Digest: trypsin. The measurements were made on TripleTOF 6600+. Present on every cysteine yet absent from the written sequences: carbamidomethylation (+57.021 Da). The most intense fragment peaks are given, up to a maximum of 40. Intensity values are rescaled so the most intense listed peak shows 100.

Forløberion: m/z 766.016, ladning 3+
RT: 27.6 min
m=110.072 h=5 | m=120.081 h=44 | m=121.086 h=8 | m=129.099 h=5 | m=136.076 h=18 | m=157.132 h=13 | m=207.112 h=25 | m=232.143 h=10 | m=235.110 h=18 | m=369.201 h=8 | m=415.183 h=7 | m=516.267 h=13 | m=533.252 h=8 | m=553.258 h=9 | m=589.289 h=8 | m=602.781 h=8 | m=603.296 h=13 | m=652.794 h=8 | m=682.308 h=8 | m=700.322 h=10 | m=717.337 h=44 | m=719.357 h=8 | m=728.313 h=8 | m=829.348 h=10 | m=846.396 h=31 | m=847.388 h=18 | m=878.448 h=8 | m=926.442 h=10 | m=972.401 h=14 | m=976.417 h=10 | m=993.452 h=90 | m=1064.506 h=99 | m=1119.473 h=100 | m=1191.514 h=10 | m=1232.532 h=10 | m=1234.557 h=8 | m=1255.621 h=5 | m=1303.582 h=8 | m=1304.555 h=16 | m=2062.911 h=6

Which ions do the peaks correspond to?
232.143 [y(2) +GR] | 369.201 [y(3) +H] | 516.267 [y(4) +F] | 603.296 [y(5) +S] | 717.337 [y(6) +N] | 846.396 [y(7) +E] | 993.452 [y(8) +F] | 1064.506 [y(9) +A] | 589.289 [y(10)++ +I] | 235.110 [b(2) +SF] | 972.401 [b(8)] | 1119.473 [b(9) +F] | 1232.532 [b(10) +I] | 1303.582 [b(11) +A] | 847.388 [b(14)++ +FEN] | 700.322 [y(6)-NH3] | 829.348 [y(7)-NH3] | 415.183 [y(7)-NH3++] | 976.417 [y(8)-NH3] | 207.112 [a(2)] | 110.072 [imm. H] | 120.081 [imm. F] | 136.076 [imm. Y] | 121.086 [imm. F isotope]

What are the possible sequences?
SFSDDKYEFIAFENSFHGR
Probability: 0.99

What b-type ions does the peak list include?
b2, b8, b9, b10, b11 and b14.

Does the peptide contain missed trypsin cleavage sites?
The number of missed sites is 1: after K6.

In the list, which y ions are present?
y2, y3, y4, y5, y6, y7, y8, y9 and y10.

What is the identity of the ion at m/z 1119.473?
mz=1119.473; ion=b(9); description=the first 9 residues (SFSDDKYEF), charge 1+